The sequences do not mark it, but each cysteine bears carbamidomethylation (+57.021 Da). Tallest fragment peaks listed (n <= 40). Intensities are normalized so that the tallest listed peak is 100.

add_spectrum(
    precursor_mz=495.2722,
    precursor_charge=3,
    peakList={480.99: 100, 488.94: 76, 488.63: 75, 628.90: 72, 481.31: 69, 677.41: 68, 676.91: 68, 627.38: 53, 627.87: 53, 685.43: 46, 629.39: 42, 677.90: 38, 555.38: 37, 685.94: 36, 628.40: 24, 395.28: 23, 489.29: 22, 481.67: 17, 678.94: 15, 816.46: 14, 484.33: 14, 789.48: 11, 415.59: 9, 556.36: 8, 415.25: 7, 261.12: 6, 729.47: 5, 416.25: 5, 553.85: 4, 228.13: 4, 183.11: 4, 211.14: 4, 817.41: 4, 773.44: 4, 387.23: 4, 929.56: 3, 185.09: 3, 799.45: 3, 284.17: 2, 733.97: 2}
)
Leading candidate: (+43.01)-ALGRPDYLASLHK (confidence 0.75)
Observed mass: 1482.795 Da
Peak labels:
ion	m/z
b_2	228.13
y_2	284.17
y_4	484.33
parent-18^3	489.29
y_5	555.38
y_5 iso1	556.36
y_11^2	628.90
y_12^2	685.43
b_7-17	799.45
b_7	816.46
b_7 iso1	817.41
b_8	929.56

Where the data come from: Sample: Acidithiobacillus caldus. Conditions of this sample: material: planktonic cells. Digestion protease: trypsin. Measured on LTQ Orbitrap Elite. MS2 resolution: low (0.5 m/z tolerance).